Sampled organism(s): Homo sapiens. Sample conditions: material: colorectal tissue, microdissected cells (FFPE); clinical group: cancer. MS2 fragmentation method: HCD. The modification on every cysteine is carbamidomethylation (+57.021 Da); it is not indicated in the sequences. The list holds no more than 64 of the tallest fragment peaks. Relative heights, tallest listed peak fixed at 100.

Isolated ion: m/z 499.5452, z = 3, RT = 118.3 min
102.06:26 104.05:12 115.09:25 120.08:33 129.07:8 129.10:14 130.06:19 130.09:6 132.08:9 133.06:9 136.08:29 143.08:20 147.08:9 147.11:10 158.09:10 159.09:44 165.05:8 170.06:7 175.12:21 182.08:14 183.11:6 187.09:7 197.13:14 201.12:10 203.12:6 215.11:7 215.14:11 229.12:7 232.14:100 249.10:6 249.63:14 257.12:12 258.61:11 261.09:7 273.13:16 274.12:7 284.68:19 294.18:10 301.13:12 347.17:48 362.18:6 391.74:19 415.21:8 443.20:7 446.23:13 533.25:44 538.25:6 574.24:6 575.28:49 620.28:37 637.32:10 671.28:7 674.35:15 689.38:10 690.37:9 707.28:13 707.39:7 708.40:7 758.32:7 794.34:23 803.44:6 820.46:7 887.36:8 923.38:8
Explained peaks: 102.06 is imm E, 104.05 is imm M, 115.09 is a2, 143.08 is b2, 158.09 is y1-NH3, 159.09 is imm W, 175.12 is y1, 215.11 is y2-NH3, 232.14 is y2, 257.12 is b3, 258.61 is y4-NH3++, 261.09 is internal-ME, 273.13 is internal-NW-CO, 274.12 is internal-SW, 301.13 is internal-NW, 347.17 is y3, 415.21 is a4, 443.20 is b4, 533.25 is y4, 574.24 is b5, 620.28 is y5, 794.34 is y7, 923.38 is y8
Peptide: AANWMESSSWDGR
P(correct): 99%
PTMs: none; Error: -0.8 ppm; Bond coverage: 10 of 12; Neutral mass: 1495.614 Da